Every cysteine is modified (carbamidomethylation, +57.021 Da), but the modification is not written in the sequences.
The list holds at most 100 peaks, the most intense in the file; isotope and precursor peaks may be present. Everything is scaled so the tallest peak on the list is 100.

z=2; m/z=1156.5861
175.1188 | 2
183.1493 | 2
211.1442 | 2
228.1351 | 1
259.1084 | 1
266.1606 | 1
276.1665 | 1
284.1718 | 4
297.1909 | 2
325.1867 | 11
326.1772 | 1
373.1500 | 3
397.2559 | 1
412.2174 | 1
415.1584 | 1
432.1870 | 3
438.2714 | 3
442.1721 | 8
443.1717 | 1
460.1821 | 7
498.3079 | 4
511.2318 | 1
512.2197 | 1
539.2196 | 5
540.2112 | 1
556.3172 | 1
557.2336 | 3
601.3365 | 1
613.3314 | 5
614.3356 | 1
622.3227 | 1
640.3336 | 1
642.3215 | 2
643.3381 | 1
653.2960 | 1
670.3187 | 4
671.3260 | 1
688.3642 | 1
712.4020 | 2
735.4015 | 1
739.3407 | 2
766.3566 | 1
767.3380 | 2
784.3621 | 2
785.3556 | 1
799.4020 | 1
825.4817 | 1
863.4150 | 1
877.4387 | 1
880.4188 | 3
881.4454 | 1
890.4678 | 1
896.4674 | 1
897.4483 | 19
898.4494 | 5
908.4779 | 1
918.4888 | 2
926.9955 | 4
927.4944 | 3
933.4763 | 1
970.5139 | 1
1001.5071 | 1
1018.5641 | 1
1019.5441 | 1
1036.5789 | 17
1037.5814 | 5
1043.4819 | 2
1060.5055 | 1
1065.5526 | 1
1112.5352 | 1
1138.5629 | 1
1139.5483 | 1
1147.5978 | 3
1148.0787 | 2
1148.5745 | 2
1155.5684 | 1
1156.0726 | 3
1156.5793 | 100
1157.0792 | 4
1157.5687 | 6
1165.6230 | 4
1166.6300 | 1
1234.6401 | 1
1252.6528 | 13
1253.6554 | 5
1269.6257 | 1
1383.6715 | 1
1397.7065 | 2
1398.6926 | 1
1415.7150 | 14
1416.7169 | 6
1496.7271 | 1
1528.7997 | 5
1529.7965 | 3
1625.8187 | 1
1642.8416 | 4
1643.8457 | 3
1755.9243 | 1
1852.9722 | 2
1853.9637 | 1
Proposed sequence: (-17.03)-QFNSPLNLYSEPNLVDTIHK
Probability correct: 99%
Modified residues: cyclisation to pyroglutamate on the N-terminus | Formula: C105H158N26O33 | Theoretical neutral mass: 2311.1485 Da | Intensity explained: 88% | Cleavages seen: 16 of 19 | Protein match: PDZ domain-containing protein (PSYICH_LOCUS9258, A0A9P0GFR4) | Position in protein: 239-258 | Taxon: Psylliodes chrysocephalus | Observed mass: 2311.158 Da
Marked peaks:
183.15	internal PL-CO
211.14	internal PL
228.14	internal LN
259.11	b2+
266.16	y2-H2O+
284.17	y2+
325.19	internal PLN
373.15	b3+
397.26	y3+
412.22	internal NSPL
432.19	a4+
438.27	internal PLNL
442.17	b4-H2O+
443.17	b4-H2O+ isotope
460.18	b4+
498.31	y4+
539.22	b5-H2O+
540.21	b5-NH3+
557.23	b5+
601.34	internal PLNLY
613.33	y5+
614.34	y5+ isotope
640.33	internal PNLVDT
642.32	a6+
653.30	b6-NH3+
670.32	b6+
671.33	b6+ isotope
688.36	internal PLNLYS
712.40	y6+
766.36	b7-H2O+
767.34	b7-NH3+
784.36	b7+
825.48	y7+
880.42	b8-NH3+
897.45	b8+
898.45	b8+ isotope
918.49	y16-NH3++
927.00	y16++
927.49	y16++ isotope
970.51	y17++
1018.56	y9-H2O+
1019.54	y9-NH3+
1036.58	y9+
1037.58	y9+ isotope
1043.48	b9-NH3+
1060.51	b9+
1148.08	p-NH3++
1148.57	p-NH3++ isotope
1156.58	p++
1157.08	p++ isotope
1165.62	y10+
1166.63	y10+ isotope
1234.64	y11-H2O+
1252.65	y11+
1253.66	y11+ isotope
1397.71	y12-H2O+
1398.69	y12-NH3+
1415.72	y12+
1416.72	y12+ isotope
1528.80	y13+
1529.80	y13+ isotope
1625.82	y14-NH3+
1642.84	y14+
1643.85	y14+ isotope
1755.92	y15+
1852.97	y16+
1853.96	y16+ isotope

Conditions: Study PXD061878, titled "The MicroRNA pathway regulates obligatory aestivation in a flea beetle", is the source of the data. The sample under study is from Psylliodes chrysocephalus. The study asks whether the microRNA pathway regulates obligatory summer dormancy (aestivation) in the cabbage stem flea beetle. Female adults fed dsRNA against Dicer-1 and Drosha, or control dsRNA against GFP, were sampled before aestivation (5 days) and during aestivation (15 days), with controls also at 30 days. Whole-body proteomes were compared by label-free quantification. Sample conditions: material: whole body, adult females (pool of 4). The digestion used trypsin. Spectra were acquired by HCD fragmentation; the instrument was Q Exactive.